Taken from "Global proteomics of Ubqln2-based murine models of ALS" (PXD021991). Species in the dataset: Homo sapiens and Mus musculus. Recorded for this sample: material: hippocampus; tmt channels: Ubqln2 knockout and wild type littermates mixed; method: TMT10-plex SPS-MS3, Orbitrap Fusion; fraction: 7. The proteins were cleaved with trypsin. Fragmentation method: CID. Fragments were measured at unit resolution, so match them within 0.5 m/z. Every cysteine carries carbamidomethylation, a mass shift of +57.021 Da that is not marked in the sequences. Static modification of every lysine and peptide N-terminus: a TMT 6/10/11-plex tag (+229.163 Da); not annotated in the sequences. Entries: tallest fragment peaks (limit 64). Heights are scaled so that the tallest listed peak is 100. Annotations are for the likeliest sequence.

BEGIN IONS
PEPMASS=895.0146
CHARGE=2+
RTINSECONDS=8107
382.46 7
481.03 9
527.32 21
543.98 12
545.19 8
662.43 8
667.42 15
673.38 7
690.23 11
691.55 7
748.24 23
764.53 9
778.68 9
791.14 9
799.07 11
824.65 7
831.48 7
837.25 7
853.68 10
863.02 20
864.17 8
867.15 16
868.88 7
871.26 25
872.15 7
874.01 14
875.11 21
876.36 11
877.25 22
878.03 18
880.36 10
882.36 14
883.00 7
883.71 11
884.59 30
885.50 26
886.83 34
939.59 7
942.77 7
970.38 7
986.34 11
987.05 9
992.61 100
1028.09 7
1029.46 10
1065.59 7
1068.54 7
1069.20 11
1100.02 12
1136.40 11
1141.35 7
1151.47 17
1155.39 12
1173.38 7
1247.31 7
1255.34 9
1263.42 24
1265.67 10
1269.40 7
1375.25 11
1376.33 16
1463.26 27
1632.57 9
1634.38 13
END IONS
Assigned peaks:
543.98 → y5
1375.25 → y12
527.32 → b3 +ALL
690.23 → b4 +Y
875.11 → b6 +NA
986.34 → b7-NH3
886.83 → parent-NH3²⁺
Proposed peptide: ALLYNAQLEALQGR
Certainty: fairly high
Competing matches: none
Mods: only the fixed ones; Elemental formula: C77[13C]4H134N21[15N]O23; Calculated mass: 1788.0097 Da; Intensity explained: 14%; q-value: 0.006